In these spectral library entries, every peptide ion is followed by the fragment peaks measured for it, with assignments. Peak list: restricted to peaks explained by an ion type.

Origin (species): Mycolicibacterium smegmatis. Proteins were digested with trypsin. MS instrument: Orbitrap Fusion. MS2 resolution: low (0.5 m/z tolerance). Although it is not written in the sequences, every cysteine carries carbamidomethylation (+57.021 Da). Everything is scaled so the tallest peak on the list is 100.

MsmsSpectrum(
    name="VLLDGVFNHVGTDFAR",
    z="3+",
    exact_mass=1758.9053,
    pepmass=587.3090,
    mz=np.array([120.2,157.1,175.1,185.1,213.1,229.2,326.2,393.2,508.2,509.2,582.5,660.5,666.4,667.4,765.4,766.4,774.6,902.5,1016.5,1017.5,1163.6]),
    abundance=np.array([11,13,27,100,41,32,9,35,55,14,14,27,68,20,41,18,25,20,14,10,15]),
    ion=["imm F","y1-H2O","y1","a2","b2","y2-NH3","b3","y3","y4","y4 13C","y10++","y12++","y6","y6 13C","y7","y7 13C","y14++","y8","y9","y9 13C","y10"]
)
Certainty: 99%

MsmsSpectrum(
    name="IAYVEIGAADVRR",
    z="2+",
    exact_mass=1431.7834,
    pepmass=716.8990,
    mz=np.array([136.1,157.1,175.1,185.1,348.2,419.2,429.3,430.3,431.3,447.2,494.0,543.5,548.2,576.3,625.1,660.7,726.4,744.4,745.4,968.5,969.5,986.5,987.6,1068.6]),
    abundance=np.array([100,26,70,52,50,17,41,85,18,14,9,29,10,11,46,31,16,34,16,11,39,20,9,10]),
    ion=["imm Y","a2 or y1-H2O","y1","b2","b3","a4","y8++ or b4-H2O","y3","y3 13C","b4","y9++","y10++","a5","b5","y11++","y12++","y7-H2O","y7","y7 13C","y9-H2O","y9-NH3","y9","y9 13C","y10-NH3"]
)
Certainty: 99%

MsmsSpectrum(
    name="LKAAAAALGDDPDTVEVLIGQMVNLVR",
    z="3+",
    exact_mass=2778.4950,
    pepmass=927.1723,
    mz=np.array([175.2,274.3,484.3,501.4,526.3,597.3,600.4,731.5,859.5,860.5,864.6,916.5,917.5,1029.6,1142.8,1244.7]),
    abundance=np.array([54,24,22,44,28,21,37,24,43,25,18,100,69,57,28,33]),
    ion=["y1","y2","y4-NH3","y4","b6","b7 or b13-NH3++","y5","y6","y7","y7 13C","b10-H2O","y8","y8 13C","y9","y10","b25-H2O++"]
)
Certainty: 99%